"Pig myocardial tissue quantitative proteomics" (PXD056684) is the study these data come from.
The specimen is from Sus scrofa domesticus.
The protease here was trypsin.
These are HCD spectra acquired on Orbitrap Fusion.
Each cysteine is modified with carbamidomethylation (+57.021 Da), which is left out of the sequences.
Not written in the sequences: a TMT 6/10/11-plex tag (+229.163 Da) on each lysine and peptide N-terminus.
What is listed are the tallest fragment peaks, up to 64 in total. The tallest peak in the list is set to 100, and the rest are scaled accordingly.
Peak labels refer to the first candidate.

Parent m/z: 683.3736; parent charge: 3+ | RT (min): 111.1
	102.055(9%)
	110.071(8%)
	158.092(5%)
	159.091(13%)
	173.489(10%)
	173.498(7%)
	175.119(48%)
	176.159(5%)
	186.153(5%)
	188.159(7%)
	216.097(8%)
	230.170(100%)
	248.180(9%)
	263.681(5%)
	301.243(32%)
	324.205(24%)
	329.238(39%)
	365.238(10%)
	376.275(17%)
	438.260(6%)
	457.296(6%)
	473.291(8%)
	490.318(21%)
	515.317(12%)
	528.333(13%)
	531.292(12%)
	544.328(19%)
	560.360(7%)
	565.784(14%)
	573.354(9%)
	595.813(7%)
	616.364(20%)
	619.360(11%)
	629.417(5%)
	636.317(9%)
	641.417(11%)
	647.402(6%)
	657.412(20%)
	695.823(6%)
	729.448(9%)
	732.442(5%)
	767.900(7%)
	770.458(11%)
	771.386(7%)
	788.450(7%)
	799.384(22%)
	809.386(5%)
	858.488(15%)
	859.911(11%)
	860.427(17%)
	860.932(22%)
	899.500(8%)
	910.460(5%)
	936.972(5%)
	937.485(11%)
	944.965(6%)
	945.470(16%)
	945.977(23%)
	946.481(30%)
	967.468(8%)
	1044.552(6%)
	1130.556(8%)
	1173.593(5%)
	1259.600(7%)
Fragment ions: immonium E at 102.06 | y1-NH3 at 158.09 | immonium W at 159.09 | y1 at 175.12 | intact tag at 230.17 | a1 at 301.24 | y3 2+ at 324.21 | b1 at 329.24 | y5 2+ at 438.26 | b2 at 515.32 | y7 2+ at 531.29 | y8 2+ at 595.81 | b3 at 616.36 | y3 at 647.40 | b4 at 729.45 | b5 at 858.49 | b7 at 1044.55 | b8 at 1173.59
Interpretation: VWTIEEGELDKDR
Confidence in the match: 99%
Chemical formula: C85[13C]8H148N20[15N]2O29
Error: -0.1 ppm
Matched intensity: 43%
Bonds covered: 10 of 12
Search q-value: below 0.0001
Residues whose order the peaks leave open: L9-D10, K11-D12